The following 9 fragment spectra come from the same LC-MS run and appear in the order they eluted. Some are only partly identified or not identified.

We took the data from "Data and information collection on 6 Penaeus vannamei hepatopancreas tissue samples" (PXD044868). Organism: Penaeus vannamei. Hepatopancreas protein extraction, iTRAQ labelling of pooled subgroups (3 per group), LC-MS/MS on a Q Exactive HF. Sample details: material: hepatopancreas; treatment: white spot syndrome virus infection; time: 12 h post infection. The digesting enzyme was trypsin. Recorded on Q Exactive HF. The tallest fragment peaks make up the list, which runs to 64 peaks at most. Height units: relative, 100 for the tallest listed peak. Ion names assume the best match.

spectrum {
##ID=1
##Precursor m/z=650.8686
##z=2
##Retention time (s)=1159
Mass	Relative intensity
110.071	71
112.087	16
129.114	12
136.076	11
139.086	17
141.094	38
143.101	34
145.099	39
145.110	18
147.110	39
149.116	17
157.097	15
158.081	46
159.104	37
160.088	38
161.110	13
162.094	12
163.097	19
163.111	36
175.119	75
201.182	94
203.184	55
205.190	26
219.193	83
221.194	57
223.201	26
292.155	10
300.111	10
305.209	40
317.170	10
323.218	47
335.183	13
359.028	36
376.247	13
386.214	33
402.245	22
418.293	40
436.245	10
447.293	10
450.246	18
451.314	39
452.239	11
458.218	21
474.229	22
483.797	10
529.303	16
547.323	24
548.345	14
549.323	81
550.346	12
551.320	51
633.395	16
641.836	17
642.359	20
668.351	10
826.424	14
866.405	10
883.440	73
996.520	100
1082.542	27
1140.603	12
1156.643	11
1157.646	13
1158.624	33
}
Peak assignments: 175.119 = y1, 883.440 = y8, 110.071 = Imm-H, 418.293 = b1, 402.245 = y3, 642.359 = parent-NH3 2+, 450.246 = b6 2+, 112.087 = Imm-R-NH3, 633.395 = b4, 826.424 = y7, 129.114 = Imm-R, 668.351 = y5, 866.405 = y8-NH3
Possible sequences:
  [iTRAQ8plex]-LGSAHEVQR (prob. 98%)
Mods: an iTRAQ 8-plex tag on the N-terminus
Molecular formula: C48[13C]7H93N18[15N]O17
Matched intensity: 21%
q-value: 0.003
Measured neutral mass: 1299.723 Da
Specificity: one end was not made by the enzyme
Order not fixed by the main ion series: S3-A4, H5-E6, V7-Q8

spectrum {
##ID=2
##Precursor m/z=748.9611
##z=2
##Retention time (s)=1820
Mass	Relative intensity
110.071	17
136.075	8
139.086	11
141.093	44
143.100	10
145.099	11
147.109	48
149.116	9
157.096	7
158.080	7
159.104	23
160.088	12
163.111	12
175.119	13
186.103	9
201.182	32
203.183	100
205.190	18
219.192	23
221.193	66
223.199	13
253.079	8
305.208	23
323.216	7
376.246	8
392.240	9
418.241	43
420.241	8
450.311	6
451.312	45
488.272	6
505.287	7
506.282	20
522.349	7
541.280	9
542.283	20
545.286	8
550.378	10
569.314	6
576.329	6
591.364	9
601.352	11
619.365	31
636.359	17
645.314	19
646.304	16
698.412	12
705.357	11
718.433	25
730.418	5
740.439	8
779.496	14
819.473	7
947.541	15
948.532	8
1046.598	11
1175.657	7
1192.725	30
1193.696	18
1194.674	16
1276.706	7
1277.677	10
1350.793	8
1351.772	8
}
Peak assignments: 451.312 = y1, 619.365 = b3, 718.433 = b4, 305.208 = intact tag, 506.282 = b2, 947.541 = b6, 779.496 = y4, 1046.598 = b7, 601.352 = b3-H2O, 550.378 = y2, 591.364 = a3, 740.439 = parent-NH3 2+, 819.473 = b5, 488.272 = b2-H2O
Possible sequences:
  [iTRAQ8plex]-NSLVTQVK[iTRAQ8plex] (prob. 99%)
Mods: an iTRAQ 8-plex tag on the N-terminus and an iTRAQ 8-plex tag on K8
Molecular formula: C52[13C]14H117N17[15N]2O19
Matched intensity: 22%
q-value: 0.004
Measured neutral mass: 1495.908 Da
Specificity: one end was not made by the enzyme
Order not fixed by the main ion series: N1-S2

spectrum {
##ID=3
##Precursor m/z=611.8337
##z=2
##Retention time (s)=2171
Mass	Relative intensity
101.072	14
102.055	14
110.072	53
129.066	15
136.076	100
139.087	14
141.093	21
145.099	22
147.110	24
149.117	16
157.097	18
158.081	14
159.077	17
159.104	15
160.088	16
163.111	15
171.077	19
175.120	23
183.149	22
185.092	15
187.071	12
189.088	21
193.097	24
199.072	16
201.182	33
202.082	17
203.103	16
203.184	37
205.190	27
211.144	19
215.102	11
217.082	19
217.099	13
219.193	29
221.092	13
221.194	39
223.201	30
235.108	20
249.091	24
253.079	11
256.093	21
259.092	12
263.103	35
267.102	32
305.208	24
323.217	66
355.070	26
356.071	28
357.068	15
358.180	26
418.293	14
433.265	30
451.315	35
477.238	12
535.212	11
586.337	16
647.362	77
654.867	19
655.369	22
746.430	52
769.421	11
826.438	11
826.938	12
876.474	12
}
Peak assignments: 647.362 = b3, 746.430 = b4, 267.102 = y2, 433.265 = b1, 249.091 = y2-H2O, 305.208 = intact tag, 203.103 = y2-CH4SO, 101.072 = Imm-Q, 102.055 = y1-H2O, 477.238 = y4
Possible sequences:
  [iTRAQ8plex]-QVDVPIM[Oxidation]T (prob. 95%)
Mods: an iTRAQ 8-plex tag on the N-terminus and oxidation on M7
Molecular formula: C46[13C]7H91N12[15N]O17S
Matched intensity: 20%
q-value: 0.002
Measured neutral mass: 1221.653 Da
Specificity: one end was not made by the enzyme
Order not fixed by the main ion series: V2-D3, P5-I6, M7-T8

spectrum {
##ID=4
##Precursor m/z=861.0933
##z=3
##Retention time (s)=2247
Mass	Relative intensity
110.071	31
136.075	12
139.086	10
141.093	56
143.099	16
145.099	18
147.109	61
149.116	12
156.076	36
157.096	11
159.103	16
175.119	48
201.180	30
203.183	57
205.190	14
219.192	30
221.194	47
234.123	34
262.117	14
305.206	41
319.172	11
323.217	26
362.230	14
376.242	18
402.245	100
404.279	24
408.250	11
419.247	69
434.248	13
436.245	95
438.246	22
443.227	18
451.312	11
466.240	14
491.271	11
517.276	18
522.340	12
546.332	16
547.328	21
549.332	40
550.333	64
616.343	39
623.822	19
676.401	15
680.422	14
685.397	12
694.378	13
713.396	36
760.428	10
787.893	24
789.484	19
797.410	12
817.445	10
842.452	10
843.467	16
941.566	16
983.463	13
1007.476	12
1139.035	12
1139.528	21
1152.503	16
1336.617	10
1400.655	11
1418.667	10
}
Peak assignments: 402.245 = y4, 419.247 = b2, 175.119 = y1, 616.343 = y6, 787.893 = b12 2+, 438.246 = internal-PSRP, 623.822 = b9 2+, 517.276 = y5, 362.230 = b1, 983.463 = b15 2+, 694.378 = b4, 1007.476 = y9
Possible sequences:
  [iTRAQ8plex]-GGQFPSRPDNVDFEDVDGVAR (prob. 90%)
Mods: an iTRAQ 8-plex tag on the N-terminus
Molecular formula: C104[13C]7H169N32[15N]O38
Matched intensity: 24%
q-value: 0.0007
Measured neutral mass: 2580.258 Da
Specificity: one end was not made by the enzyme
Order not fixed by the main ion series: Q3-F4, P5-D9, N10-D12, F13-D15, G18-A20

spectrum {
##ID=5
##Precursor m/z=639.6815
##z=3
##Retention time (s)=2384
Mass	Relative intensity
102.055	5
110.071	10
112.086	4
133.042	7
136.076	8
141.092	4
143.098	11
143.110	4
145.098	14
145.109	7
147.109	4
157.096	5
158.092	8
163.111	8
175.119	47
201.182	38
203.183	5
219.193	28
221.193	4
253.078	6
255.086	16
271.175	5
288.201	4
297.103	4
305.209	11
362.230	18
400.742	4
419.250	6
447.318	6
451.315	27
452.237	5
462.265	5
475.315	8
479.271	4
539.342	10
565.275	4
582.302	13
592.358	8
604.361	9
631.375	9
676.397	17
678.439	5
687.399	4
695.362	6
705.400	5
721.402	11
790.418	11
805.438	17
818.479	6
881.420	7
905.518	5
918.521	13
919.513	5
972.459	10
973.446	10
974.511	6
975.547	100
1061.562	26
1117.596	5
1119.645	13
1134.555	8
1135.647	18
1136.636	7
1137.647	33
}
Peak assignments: 451.315 = y1, 918.521 = y5-H2O, 721.402 = b4, 305.209 = intact tag, 592.358 = b3, 881.420 = b5, 133.042 = Imm-C(cam), 102.055 = Imm-E, 919.513 = y5-NH3, 678.439 = y3, 479.271 = b2
Possible sequences:
  [iTRAQ8plex]-SSLEC[Carbamidomethyl]VEENLK[iTRAQ8plex] isolated at M+1 (prob. 70%)
  something else (prob. 30%)
Measured neutral mass: 1916.023 Da (M+1 peak)

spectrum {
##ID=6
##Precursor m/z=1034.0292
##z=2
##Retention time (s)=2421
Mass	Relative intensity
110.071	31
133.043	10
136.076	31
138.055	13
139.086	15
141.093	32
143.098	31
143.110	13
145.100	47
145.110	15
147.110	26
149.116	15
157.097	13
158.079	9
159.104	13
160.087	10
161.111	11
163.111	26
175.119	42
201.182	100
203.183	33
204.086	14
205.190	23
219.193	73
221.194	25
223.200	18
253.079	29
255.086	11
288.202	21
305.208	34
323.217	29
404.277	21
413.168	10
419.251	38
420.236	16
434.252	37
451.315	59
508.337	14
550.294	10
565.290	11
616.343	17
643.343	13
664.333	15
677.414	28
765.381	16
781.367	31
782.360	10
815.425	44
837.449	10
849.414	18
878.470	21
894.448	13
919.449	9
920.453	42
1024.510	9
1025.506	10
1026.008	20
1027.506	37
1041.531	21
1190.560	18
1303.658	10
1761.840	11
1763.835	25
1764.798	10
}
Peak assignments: 451.315 = y1, 434.252 = b1, 305.208 = intact tag, 781.367 = b4, 677.414 = y3, 894.448 = b5, 643.343 = y8 2+, 565.290 = b2, 837.449 = y4, 133.043 = Imm-C(cam), 1024.510 = parent-H2O 2+
Possible sequences:
  [iTRAQ8plex]-EMTDISTFC[Carbamidomethyl]PEK[iTRAQ8plex] isolated at M+1 (prob. 80%)
  something else (prob. 20%)
Measured neutral mass: 2066.044 Da (M+1 peak)

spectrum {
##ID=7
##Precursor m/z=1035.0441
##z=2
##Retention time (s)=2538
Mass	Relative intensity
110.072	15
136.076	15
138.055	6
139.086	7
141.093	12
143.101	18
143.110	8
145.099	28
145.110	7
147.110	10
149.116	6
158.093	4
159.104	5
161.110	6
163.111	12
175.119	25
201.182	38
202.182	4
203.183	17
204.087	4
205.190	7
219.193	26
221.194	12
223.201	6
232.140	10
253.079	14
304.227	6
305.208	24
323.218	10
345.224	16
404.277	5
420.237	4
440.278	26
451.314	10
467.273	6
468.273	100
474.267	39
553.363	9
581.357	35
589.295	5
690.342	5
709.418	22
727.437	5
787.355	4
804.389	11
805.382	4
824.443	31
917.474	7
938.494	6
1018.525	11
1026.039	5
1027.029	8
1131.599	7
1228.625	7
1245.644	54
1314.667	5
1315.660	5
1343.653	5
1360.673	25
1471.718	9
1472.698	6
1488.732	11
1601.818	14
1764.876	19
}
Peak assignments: 468.273 = b1, 1245.644 = y11, 474.267 = y4, 581.357 = b2, 824.443 = b4, 440.278 = a1, 175.119 = y1, 1360.673 = y12, 709.418 = b3, 345.224 = y3, 136.076 = Imm-Y, 1601.818 = y14, 1488.732 = y13, 1018.525 = y9, 804.389 = y7, 232.140 = y2, 1471.718 = y13-NH3, 553.363 = a2, 1131.599 = y10, 917.474 = y8, 1228.625 = y11-NH3, 938.494 = b5, 1343.653 = y12-NH3, 690.342 = y6, 1026.039 = parent-H2O 2+, 589.295 = y5, 787.355 = y7-NH3, 158.093 = y1-NH3
Possible sequences:
  [iTRAQ8plex]-YIQN[Deamidated]NLTINTDEIGR (prob. 99%)
Mods: an iTRAQ 8-plex tag on the N-terminus and deamidation on N4
Molecular formula: C82[13C]7H145N24[15N]O31
Matched intensity: 57%
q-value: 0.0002
Measured neutral mass: 2068.074 Da
Order not fixed by the main ion series: none

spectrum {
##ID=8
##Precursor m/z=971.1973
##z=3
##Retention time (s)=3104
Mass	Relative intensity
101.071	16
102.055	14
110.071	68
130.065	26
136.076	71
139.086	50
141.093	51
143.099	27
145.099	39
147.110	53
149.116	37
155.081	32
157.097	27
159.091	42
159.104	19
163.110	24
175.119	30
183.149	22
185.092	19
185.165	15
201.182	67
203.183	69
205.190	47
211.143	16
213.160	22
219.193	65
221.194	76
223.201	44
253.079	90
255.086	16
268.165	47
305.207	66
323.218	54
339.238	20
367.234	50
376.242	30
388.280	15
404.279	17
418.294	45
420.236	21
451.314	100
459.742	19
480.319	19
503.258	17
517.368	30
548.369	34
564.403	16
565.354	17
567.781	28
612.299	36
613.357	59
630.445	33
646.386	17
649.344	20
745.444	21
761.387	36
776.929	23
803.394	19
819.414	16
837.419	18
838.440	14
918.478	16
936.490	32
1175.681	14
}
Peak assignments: 613.357 = y6, 936.490 = b7, 649.344 = b4, 837.419 = b6, 819.414 = b6-H2O, 918.478 = b7-H2O, 102.055 = Imm-E
Possible sequences:
  [iTRAQ8plex]-AASDTSVSEAANIMITK[iTRAQ8plex]PGIVID (prob. 60%)
  something else (prob. 40%)
Measured neutral mass: 2910.570 Da

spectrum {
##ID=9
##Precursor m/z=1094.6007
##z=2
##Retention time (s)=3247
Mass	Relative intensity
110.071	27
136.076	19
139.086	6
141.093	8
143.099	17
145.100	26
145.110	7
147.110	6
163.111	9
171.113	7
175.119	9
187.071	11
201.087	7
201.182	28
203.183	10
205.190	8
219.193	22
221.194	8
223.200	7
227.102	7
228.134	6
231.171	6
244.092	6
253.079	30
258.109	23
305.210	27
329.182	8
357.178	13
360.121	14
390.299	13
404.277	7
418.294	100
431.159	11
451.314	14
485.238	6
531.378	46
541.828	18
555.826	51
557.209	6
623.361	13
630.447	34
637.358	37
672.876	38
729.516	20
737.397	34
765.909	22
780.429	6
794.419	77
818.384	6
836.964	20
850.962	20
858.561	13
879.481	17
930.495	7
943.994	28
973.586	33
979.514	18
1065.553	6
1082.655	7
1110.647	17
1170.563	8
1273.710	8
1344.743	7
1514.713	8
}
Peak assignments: 418.294 = b1, 794.419 = b12 2+, 531.378 = b2, 672.876 = b9 2+, 737.397 = b10 2+, 630.447 = b3, 973.586 = b6, 943.994 = b15 2+, 110.071 = Imm-H, 258.109 = internal-AEG, 765.909 = b11 2+, 729.516 = b4, 850.962 = b13 2+, 136.076 = Imm-Y, 979.514 = b16 2+, 1110.647 = b7, 390.299 = a1, 357.178 = internal-EGGI, 858.561 = b5, 187.071 = internal-EG, 1273.710 = b8, 171.113 = internal-GI, 1082.655 = a7, 1344.743 = b9, 201.087 = internal-AE, 231.171 = y2, 228.134 = internal-GGI, 244.092 = internal-EGG
Possible sequences:
  [iTRAQ8plex]-IIVVEDHYAEGGIGEAVL (prob. 99%)
Mods: an iTRAQ 8-plex tag on the N-terminus
Molecular formula: C92[13C]7H158N23[15N]O31
Matched intensity: 57%
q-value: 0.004
Measured neutral mass: 2187.187 Da
Specificity: one end was not made by the enzyme
Order not fixed by the main ion series: G14-E15, V17-L18